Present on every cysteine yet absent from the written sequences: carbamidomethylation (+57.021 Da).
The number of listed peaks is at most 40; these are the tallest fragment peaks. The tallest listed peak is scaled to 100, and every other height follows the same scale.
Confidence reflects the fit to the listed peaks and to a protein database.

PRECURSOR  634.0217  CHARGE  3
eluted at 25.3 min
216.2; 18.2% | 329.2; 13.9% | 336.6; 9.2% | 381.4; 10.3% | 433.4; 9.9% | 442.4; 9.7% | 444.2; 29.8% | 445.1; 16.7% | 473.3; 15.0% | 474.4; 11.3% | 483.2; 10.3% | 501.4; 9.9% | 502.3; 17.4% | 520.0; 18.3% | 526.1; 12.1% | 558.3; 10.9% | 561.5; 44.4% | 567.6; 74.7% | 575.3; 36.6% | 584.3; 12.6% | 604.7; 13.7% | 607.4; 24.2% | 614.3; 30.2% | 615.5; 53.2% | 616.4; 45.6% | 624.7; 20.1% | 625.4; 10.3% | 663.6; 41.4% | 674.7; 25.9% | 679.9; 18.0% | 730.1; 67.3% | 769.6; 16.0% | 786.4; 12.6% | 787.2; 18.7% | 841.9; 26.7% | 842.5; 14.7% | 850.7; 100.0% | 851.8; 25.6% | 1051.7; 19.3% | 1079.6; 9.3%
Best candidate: TVQITKPDQSQVSVLTR (fairly confident)
Modifications: none | Theoretical neutral mass: 1899.0425 Da | Intensity explained: 39% | Measured neutral mass: 1899.043 Da | Specificity: one end was not made by the enzyme | Residues whose order the peaks leave open: T1-V2, T5-K6, P7-Q11, S13-R17
Peak labels:
| m/z | ion |
|---|---|
| 575.3 | y5 |
| 615.5 | y11++ |
| 730.1 | y13++ |
| 786.4 | y14++ |
| 850.7 | y15++ |
| 329.2 | b3 |
| 336.6 | b6++ |
| 614.3 | b11++ |
| 663.6 | b12++ |
| 433.4 | b8-H2O++ |
| 442.4 | b8++ or b4 |

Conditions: Digested with trypsin. MS/MS fragmentation: CID. Fragment m/z values are accurate only to about 0.5.